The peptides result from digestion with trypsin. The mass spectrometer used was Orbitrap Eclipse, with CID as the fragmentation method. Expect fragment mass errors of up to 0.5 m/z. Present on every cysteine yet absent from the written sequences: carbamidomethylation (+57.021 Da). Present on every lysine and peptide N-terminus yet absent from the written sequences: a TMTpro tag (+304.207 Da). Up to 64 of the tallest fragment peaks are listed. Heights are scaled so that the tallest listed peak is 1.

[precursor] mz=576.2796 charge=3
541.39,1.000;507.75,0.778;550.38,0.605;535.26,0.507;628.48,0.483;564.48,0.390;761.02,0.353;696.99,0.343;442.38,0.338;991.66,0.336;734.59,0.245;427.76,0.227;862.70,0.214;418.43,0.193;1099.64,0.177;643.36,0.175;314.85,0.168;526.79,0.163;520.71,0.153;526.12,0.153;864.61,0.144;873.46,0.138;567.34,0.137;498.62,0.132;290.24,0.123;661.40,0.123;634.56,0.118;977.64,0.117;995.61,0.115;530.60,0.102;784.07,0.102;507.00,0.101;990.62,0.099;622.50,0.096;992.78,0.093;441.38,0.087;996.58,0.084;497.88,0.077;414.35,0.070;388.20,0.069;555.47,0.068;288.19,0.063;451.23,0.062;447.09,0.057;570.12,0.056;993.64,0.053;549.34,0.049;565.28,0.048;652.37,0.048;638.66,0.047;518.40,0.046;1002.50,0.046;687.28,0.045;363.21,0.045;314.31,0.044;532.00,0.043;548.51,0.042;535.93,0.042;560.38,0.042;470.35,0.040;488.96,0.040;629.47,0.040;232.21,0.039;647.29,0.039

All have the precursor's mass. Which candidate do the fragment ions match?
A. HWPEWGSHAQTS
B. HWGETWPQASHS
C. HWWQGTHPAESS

(A)
Matches among the b and y ions: 16 for A, 6 for B and 7 for C.

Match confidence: confident, 99%
Matched peaks: b11 3+ or y10-H2O 2+ (541.39), b10 3+ (507.75), y10 2+ (550.38), b2 (628.48), b10 2+ (761.02), b9 2+ (696.99), b1 (442.38), b4 2+ (427.76), y10 (1099.64), y11 2+ (643.36), b2 2+ (314.85), y8 (873.46), b8 2+ (661.40), y11-H2O 2+ (634.56), b8 3+ (441.38), a1 (414.35), y4-H2O (388.20), b6 2+ (549.34), b8-H2O 2+ (652.37), y9 (1002.50), y7 (687.28), b2 isotope (629.47)